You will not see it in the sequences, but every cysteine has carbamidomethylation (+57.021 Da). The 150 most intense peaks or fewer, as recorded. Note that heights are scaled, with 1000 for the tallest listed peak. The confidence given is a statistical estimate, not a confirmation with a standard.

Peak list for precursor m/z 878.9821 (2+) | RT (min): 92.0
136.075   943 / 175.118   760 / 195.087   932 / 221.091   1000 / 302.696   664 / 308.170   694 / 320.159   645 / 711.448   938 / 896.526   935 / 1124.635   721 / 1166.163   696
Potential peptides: {"GYVIAELDGQPAGVIVR": "fairly confident"}
Mods: none
Elemental formula: C79H129N21O24
Intensity explained: 67%
Backbone bonds with an ion: 6 of 16
Observed mass: 1755.950 Da
Matched peaks:
221.091,b2
136.075,Imm-Y
711.448,y7
896.526,y9
175.118,y1
1124.635,y11
320.159,b3

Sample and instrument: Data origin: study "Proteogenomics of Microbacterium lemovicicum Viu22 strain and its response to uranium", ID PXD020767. The specimen is from Microbacterium sp. LEw-1055. Experimental condition: strain: Viu22. Protease used: trypsin. Data were collected on Q Exactive HF.